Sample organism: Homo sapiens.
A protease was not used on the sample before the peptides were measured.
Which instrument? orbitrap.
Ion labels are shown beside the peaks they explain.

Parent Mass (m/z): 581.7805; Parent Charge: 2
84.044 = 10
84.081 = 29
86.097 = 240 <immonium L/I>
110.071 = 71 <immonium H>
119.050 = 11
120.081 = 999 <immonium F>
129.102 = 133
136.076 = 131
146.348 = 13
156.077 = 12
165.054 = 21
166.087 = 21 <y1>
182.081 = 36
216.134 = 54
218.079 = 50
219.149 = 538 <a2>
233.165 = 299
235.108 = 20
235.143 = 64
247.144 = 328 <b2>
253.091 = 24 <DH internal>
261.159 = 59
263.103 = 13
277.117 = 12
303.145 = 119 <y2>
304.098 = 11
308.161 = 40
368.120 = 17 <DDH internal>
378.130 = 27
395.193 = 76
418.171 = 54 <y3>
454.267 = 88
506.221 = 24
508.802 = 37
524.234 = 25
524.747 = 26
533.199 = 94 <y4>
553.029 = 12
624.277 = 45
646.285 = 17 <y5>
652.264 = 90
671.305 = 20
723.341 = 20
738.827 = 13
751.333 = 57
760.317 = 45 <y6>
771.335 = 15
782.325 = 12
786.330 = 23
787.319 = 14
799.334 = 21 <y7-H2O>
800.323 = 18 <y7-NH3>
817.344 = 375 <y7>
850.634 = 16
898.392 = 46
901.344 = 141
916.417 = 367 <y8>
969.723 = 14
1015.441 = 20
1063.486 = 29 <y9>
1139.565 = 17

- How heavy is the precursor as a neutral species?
  That works out to 1161.546 Da: (m/z − 1.00728) × 2.

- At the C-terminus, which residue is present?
  Phenylalanine (F)

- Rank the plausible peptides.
  - VFVGNIDDHF: 99%

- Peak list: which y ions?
  y1, y2, y3, y4, y5, y6, y7, y8 and y9.

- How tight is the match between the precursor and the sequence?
  Taking 581.7800 as the calculated m/z, the error equals +0.8 ppm.

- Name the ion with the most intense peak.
  The identity of the m/z 120.081 peak is immonium F: the immonium ion of phenylalanine.

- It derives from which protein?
  U3 small nucleolar RNA-associated protein 25 homolog (UTP25, Q68CQ4), residues 416 to 425.